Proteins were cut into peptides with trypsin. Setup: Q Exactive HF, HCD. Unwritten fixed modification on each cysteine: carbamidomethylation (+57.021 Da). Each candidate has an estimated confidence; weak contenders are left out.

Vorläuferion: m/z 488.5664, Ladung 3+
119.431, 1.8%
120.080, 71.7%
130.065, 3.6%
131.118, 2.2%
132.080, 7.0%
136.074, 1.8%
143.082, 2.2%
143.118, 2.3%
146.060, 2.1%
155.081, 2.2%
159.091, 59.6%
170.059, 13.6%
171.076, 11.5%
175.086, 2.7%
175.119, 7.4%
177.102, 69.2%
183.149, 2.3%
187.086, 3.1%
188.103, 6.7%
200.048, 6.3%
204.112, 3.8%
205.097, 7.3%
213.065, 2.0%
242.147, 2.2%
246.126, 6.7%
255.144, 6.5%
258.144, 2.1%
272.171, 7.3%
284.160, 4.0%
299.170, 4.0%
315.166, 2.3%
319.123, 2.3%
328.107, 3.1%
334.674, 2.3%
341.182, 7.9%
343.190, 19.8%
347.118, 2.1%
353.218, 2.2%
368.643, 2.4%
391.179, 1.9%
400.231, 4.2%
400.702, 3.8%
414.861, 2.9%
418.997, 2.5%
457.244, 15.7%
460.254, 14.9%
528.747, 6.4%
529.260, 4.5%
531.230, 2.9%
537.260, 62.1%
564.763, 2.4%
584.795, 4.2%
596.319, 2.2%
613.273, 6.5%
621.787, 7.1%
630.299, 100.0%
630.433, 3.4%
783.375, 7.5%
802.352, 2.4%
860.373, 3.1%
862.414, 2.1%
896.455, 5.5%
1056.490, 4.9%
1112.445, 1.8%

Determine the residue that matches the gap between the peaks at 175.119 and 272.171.
The gap amounts to 97.052; the matching residue is proline (P) at residue mass 97.053.

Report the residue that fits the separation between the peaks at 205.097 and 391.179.
With a residue mass of 186.079, tryptophan (W) matches the gap of 186.082.

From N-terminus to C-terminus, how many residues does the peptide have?
11 residues.

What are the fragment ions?
y1 +R (175.119), y2 +P (272.171), y3 +Q (400.231), y5^2 +RE (343.190), y6^2 +N[Deamidated] (400.702), y7^2 +L (457.244), y8^2 +C (537.260), y9^2 +W (630.299), b2 +GF (205.097), b3 +W (391.179), y2-17 (255.144), y5-17^2 (334.674), y6-17 (783.375), y7-17 (896.455), y8-17 (1056.490), y8-17^2 (528.747), y9-17^2 (621.787), b2-18 (187.086), a2 (177.102), internal WC-28 (319.123), internal WC (347.118), immonium F (120.080), immonium W (159.091)

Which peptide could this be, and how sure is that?
GFWCLN[Deamidated]REQPR
Assignment confidence: 0.99

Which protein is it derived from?
Cartilage intermediate layer protein 2 (CILP2, Q8IUL8), residues 120 to 130.

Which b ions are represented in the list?
b2 and b3.

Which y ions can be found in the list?
y1, y2, y3, y5, y6, y7, y8 and y9.